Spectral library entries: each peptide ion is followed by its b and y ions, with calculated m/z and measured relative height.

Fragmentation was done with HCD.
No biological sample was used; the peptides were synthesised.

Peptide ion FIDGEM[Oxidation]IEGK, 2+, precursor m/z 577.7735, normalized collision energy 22
147.113 1 y1
204.134 6 y2
261.160 32 b2
333.177 3 y3
376.187 7 b3
446.261 2 y4
447.697 3 y8(2+)
504.239 4 y9(2+)
593.296 3 y5
722.339 2 y6
779.360 14 y7
822.370 1 b7
894.387 100 y8
951.413 3 b8
1007.471 5 y9

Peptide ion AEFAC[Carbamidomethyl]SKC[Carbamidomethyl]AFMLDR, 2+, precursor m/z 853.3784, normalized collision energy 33
175.119 60 y1
201.087 58 b2
290.146 16 y2
348.155 68 b3
403.230 20 y3
419.193 26 b4
520.754 3 y8(2+)
534.270 21 y4
564.270 8 y9(2+)
579.223 4 b5
644.286 37 y10(2+)
679.804 43 y11(2+)
681.339 25 y5
752.376 39 y6
753.339 63 y12(2+)
817.860 12 y13(2+)
912.407 100 y7
1025.418 3 b9
1040.502 46 y8
1127.534 86 y9
1172.486 3 b10
1287.564 59 y10
1358.601 31 y11
1505.670 7 y12

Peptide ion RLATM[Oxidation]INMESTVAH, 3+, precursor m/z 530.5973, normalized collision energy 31
156.077 90 y1
227.114 40 y2
270.192 3 b2
295.160 17 b5(2+)
326.182 13 y3
341.230 8 b3
351.702 4 b6(2+)
387.676 4 y7(2+)
408.723 16 b7(2+)
427.230 13 y4
442.277 32 b4
474.244 14 b8(2+)
514.262 53 y5
589.313 100 b5
643.305 36 y6
702.397 26 b6
774.345 28 y7
816.440 31 b7
888.388 17 y8
947.480 4 b8
1001.472 3 y9

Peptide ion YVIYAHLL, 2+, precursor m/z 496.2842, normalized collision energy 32
132.102 6 y1
245.186 7 y2
263.139 89 b2
365.218 4 y6(2+)
376.223 7 b3
382.245 76 y3
453.282 40 y4
616.345 59 y5
729.429 100 y6
747.382 3 b6
828.498 16 y7

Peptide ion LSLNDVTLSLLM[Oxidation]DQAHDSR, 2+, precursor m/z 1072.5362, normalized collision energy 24
175.119 29 y1
262.151 61 y2
377.178 24 y3
514.237 36 y4
543.277 36 b5
585.274 34 y5
642.346 14 b6
713.333 40 y6
801.401 27 y14(2+)
828.359 21 y7
856.477 20 b8
915.936 41 y16(2+)
972.478 29 y17(2+)
975.395 43 y8
1015.994 24 y18(2+)
1088.479 71 y9
1169.678 16 b11
1201.563 31 y10
1288.595 100 y11
1316.713 10 b12
1401.679 40 y12
1431.740 20 b13
1502.727 87 y13
1559.799 37 b14
1601.795 17 y14
1767.895 16 b16
1882.922 31 b17

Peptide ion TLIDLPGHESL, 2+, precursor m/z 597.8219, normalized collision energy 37
110.071 20 immonium H
132.102 19 y1
215.139 78 b2
219.134 7 y2
328.223 3 b3
443.250 8 b4
485.235 26 y4
542.257 7 y5
639.310 100 y6
752.394 26 y7
867.421 13 y8
980.505 12 y9

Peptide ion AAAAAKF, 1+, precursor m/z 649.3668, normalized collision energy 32
143.081 12 b2
214.119 58 b3
285.156 100 b4
294.181 56 y2
356.193 43 b5
365.218 25 y3
436.255 10 y4
484.288 4 b6
507.293 12 y5

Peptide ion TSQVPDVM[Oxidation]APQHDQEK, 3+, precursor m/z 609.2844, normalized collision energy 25
189.087 3 b2
317.146 10 b3
416.214 8 b4
599.780 5 y10(2+)
657.293 2 y11(2+)
705.820 100 y12(2+)
755.354 17 y13(2+)
819.383 5 y14(2+)
881.411 3 y7
952.448 2 y8